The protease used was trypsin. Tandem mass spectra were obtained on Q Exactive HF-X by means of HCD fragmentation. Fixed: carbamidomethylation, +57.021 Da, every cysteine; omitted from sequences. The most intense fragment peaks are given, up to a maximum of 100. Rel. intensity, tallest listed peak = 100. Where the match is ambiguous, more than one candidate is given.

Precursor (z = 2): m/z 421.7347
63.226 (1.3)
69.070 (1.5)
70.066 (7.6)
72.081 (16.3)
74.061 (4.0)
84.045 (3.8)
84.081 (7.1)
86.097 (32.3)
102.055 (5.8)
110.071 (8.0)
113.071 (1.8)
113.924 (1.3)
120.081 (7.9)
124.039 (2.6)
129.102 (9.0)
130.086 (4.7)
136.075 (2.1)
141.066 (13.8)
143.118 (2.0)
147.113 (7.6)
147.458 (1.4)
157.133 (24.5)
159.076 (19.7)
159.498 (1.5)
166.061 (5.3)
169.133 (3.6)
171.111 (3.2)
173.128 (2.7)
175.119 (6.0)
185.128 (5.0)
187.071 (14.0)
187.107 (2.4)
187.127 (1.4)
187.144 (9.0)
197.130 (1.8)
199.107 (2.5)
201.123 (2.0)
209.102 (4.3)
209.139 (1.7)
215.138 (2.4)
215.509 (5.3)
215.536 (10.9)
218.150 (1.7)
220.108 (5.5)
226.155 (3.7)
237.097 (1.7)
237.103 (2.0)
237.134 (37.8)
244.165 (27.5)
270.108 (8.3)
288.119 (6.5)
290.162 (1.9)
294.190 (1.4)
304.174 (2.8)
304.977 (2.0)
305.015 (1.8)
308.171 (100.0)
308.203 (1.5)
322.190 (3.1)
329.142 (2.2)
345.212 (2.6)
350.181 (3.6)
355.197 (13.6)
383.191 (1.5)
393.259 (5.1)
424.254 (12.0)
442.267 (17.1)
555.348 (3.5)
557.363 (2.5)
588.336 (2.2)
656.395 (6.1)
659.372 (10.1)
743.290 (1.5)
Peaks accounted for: [(70.066, "immonium P"), (74.061, "immonium T"), (84.045, "immonium E-H2O"), (84.081, "immonium K-NH3"), (86.097, "immonium L/I"), (102.055, "immonium E"), (129.102, "y1-H2O"), (130.086, "y1-NH3"), (147.113, "y1"), (159.076, "a2"), (187.071, "b2"), (226.155, "y2-H2O"), (244.165, "y2"), (270.108, "b3-H2O"), (288.119, "b3"), (345.212, "y3"), (383.191, "b4-H2O"), (424.254, "y4-H2O"), (442.267, "y4"), (555.348, "y5"), (656.395, "y6")]
Ranked matches: {"GETIPTPK": 0.99}
Elemental formula: C37H63N9O13 | Calculated mass: 841.4545 Da | Share of listed intensity explained: 36% | Bonds covered: 6 of 7 | Stretches of unproven order: G1-E2